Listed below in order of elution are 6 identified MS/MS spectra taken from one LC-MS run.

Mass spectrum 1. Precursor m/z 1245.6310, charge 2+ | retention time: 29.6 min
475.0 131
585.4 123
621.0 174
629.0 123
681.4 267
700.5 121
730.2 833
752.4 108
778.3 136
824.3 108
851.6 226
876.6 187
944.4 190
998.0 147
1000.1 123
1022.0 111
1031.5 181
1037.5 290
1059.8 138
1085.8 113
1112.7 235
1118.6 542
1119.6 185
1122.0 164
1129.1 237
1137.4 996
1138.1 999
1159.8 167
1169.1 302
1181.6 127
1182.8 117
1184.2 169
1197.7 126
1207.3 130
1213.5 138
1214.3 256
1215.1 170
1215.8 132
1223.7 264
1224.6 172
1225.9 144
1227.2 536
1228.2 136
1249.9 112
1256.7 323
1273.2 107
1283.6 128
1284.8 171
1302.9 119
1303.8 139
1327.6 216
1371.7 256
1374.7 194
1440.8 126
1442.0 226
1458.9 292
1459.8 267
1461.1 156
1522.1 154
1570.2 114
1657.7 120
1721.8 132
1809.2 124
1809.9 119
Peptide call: TDSNPSVASGDAIRPAVVAPGHGTGR as its M+1 isotope
Posterior probability: 90%
Intensity explained: 33%; Bond coverage: 6 of 25
Fragment ions:
y7: 681.4
y15^2+: 730.2
y8: 752.4
y9: 851.6
b11: 1031.5
y12: 1118.6
y12 M+1: 1119.6
y24^2+: 1137.4
b13-H2O: 1197.7
y13-H2O: 1256.7
b14: 1371.7
y15: 1458.9
y15 M+1: 1459.8

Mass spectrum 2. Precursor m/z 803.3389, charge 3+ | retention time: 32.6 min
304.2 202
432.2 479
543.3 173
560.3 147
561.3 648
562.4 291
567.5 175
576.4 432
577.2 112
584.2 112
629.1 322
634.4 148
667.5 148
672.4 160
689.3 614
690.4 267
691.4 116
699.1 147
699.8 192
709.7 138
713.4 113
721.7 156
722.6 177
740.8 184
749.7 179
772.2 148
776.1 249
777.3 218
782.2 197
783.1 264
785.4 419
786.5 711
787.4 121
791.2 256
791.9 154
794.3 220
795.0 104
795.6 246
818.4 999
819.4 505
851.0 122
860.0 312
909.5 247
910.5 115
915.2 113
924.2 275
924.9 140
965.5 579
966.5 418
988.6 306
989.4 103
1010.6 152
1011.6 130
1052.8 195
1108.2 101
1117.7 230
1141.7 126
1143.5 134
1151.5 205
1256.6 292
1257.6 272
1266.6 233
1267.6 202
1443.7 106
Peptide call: IGETHEGNATMDWM(ox)EQEQER as its M+1 isotope
Posterior probability: 95%
Intensity explained: 68%; Bond coverage: 12 of 19
Fragment ions:
y2: 304.2
y3: 432.2
y4-H2O: 543.3
y4: 561.3
y4 M+1: 562.4
y8^2+: 576.4
b12^2+: 629.1
b6: 667.5
y5-NH3: 672.4
y5: 689.3
y5 M+1: 690.4
y12^2+: 785.4
b14-H2O^2+: 786.5
b14^2+: 795.6
y6: 818.4
y6 M+1: 819.4
b15-H2O^2+: 851.0
b15^2+: 860.0
b9: 909.5
b9 M+1: 910.5
b16^2+: 924.2
y7: 965.5
y7 M+1: 966.5
b17^2+: 988.6
b10: 1010.6
b18^2+: 1052.8
b19-H2O^2+: 1108.2
b11: 1141.7
y8: 1151.5
b12: 1256.6
b12 M+1: 1257.6
y9: 1266.6
y9 M+1: 1267.6

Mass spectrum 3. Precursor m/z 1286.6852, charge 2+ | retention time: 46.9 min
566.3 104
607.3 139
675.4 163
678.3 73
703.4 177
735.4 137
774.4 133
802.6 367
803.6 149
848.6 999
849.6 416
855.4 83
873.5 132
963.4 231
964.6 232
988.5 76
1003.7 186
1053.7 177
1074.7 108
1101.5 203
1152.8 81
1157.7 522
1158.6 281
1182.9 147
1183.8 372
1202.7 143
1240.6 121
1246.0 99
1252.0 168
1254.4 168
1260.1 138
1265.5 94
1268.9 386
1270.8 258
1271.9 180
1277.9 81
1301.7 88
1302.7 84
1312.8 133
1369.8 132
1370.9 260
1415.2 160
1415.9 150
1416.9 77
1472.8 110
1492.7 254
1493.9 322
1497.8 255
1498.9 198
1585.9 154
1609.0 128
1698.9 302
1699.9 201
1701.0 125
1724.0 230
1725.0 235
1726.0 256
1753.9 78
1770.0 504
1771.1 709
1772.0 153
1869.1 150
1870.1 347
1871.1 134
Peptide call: GPIAQVHVANSGAVLGHDLGATTMVR as its M+1 isotope
Posterior probability: 98%
Intensity explained: 52%; Bond coverage: 14 of 25
Fragment ions:
y5: 607.3
a7: 675.4
y6: 678.3
b7: 703.4
y7: 735.4
b8: 802.6
b8 M+1: 803.6
y8: 848.6
y8 M+1: 849.6
b9: 873.5
y20^2+: 1003.7
b11: 1074.7
y23^2+: 1152.8
y11: 1157.7
y11 M+1: 1158.6
b13: 1202.7
y12: 1270.8
y12 M+1: 1271.9
b14: 1301.7
b14 M+1: 1302.7
y13: 1369.8
y15: 1497.8
y15 M+1: 1498.9
b17: 1609.0
y17: 1698.9
y17 M+1: 1699.9
b18: 1724.0
b18 M+1: 1725.0
y18: 1770.0
y19: 1869.1

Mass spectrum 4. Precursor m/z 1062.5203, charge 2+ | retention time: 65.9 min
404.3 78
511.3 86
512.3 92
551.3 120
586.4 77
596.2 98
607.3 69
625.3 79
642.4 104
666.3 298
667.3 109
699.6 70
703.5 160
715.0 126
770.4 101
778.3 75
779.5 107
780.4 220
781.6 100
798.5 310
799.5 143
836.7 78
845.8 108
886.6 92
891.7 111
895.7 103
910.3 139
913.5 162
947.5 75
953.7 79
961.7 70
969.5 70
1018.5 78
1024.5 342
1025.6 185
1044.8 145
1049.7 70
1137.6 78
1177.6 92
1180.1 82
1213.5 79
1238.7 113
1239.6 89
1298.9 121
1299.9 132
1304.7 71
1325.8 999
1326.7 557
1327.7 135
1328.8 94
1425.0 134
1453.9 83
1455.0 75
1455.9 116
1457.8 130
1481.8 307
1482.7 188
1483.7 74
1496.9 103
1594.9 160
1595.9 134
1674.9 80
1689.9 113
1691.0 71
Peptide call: GETQILGVSTLNMLDM(ox)EQK as its M+1 isotope
Posterior probability: 98%
Intensity explained: 59%; Bond coverage: 11 of 18; From protein: Polyribonucleotide nucleotidyltransferase (pnp, U1F923)
Fragment ions:
y3: 404.3
b5-H2O: 511.3
b5-NH3: 512.3
y4: 551.3
b6-NH3: 625.3
b6: 642.4
y5: 666.3
y5 M+1: 667.3
b7: 699.6
y6: 779.5
b8-H2O: 780.4
b8: 798.5
b8 M+1: 799.5
b10-NH3: 969.5
y8: 1024.5
y8 M+1: 1025.6
y9: 1137.6
y10: 1238.7
y10 M+1: 1239.6
y11: 1325.8
y11 M+1: 1326.7
b14: 1457.8
y13: 1481.8
y13 M+1: 1482.7
y14: 1594.9
y14 M+1: 1595.9
y15-H2O: 1689.9

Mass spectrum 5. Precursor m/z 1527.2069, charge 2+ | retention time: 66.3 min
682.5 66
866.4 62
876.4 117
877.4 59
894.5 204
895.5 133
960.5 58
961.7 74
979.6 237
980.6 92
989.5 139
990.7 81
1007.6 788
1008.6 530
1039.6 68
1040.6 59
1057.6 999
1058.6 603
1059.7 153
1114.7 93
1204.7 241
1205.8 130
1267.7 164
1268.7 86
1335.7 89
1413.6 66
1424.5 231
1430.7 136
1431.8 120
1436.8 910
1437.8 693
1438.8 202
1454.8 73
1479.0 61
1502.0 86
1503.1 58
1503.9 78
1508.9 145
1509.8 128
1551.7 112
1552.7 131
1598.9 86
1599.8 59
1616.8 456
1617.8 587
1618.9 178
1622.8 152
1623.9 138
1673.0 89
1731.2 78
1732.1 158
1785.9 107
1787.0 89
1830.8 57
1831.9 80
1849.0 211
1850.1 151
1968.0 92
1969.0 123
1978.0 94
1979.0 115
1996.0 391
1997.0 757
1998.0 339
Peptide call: GGLFHTSGHLPYYADTMFPPMLADEER as its M+1 isotope
Posterior probability: 90%
Intensity explained: 69%; Bond coverage: 10 of 26; From protein: Threonine--tRNA ligase (thrS, A0A9X5LV16)
Fragment ions:
b7-H2O: 682.5
a9: 866.4
b9-H2O: 876.4
b9-H2O M+1: 877.4
b9: 894.5
b9 M+1: 895.5
y8: 960.5
a10: 979.6
b10-H2O: 989.5
b10-H2O M+1: 990.7
b10: 1007.6
b10 M+1: 1008.6
y9-H2O: 1039.6
y9: 1057.6
y9 M+1: 1058.6
y10: 1204.7
y10 M+1: 1205.8
b12: 1267.7
b12 M+1: 1268.7
y11: 1335.7
b13: 1430.7
b13 M+1: 1431.8
y12: 1436.8
y12 M+1: 1437.8
y13: 1551.7
y13 M+1: 1552.7
b15-H2O: 1598.9
b15: 1616.8
y14: 1622.8
y14 M+1: 1623.9
y15: 1785.9
y15 M+1: 1787.0
b17-H2O: 1830.8
b17: 1849.0
b17 M+1: 1850.1
a18: 1968.0
b18-H2O: 1978.0
b18-H2O M+1: 1979.0
b18: 1996.0

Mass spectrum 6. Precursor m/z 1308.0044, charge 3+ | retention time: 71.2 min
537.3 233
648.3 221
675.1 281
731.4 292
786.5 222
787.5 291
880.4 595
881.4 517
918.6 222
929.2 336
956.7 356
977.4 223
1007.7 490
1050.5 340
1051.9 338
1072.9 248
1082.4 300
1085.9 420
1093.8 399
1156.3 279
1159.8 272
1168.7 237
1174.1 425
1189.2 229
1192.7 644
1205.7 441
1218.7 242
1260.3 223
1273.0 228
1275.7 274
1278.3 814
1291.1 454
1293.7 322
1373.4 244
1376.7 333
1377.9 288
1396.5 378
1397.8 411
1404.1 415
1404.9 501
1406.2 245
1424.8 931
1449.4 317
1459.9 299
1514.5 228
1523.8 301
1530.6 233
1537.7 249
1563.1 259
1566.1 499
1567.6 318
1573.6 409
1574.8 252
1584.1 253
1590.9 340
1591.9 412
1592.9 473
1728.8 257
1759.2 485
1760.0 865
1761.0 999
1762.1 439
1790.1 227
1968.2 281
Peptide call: RTFESTGTPVEVVGLSEVSDAPAPAETGTTFVENALIK as its M+2 isotope
Posterior probability: 90%
Intensity explained: 24%; Bond coverage: 11 of 37
Fragment ions:
b14^2+: 731.4
y7: 786.5
b15^2+: 787.5
b8: 880.4
b9: 977.4
b21-H2O^2+ or b21-NH3^2+: 1072.9
y23^2+: 1174.1
y11: 1192.7
b11: 1205.7
y12-H2O: 1275.7
y12: 1293.7
b31^2+: 1567.6
y15: 1590.9
y15 M+1: 1591.9
y17: 1759.2
b17: 1790.1

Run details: Organism of origin: Cutibacterium granulosum DSM 20700. Proteins were subjected to digestion with trypsin. For these measurements the instrument was Orbitrap Fusion Lumos and fragmentation was done by CID. Fragment m/z values are accurate only to about 0.5.